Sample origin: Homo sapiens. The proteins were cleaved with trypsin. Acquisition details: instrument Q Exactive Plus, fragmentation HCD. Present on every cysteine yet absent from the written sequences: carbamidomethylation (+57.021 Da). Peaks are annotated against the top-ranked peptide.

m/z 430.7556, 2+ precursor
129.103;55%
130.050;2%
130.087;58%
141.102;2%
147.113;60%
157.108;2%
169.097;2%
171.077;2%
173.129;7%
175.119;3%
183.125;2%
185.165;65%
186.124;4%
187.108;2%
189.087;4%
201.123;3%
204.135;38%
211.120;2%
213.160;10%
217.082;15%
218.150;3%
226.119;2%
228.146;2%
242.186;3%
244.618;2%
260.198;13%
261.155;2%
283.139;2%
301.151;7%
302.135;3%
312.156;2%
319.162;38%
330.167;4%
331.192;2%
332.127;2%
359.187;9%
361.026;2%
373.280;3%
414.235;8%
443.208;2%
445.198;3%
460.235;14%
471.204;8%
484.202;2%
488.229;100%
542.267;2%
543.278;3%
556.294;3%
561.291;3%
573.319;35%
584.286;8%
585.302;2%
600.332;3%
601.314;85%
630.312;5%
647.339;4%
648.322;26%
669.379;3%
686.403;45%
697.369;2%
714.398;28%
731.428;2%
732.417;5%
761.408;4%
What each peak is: 147.113: y1 | 260.198: y2 | 373.280: y3 | 228.146: b2 | 359.187: b3 | 488.229: b4 | 244.618: b4^2 | 601.314: b5 | 714.398: b6 | 129.103: y1-H2O | 130.087: y1-NH3 | 242.186: y2-H2O | 211.120: b2-NH3 | 471.204: b4-NH3 | 584.286: b5-NH3 | 697.369: b6-NH3 | 331.192: a3 | 460.235: a4 | 573.319: a5 | 686.403: a6 | 332.127: int. AME
Sequence: RAMELLK (0.95)
PTMs: none
Formula: C37H69N11O10S
Precursor error: +2.0 ppm
Cleavages seen: 5 of 6
Neutral mass: 859.497 Da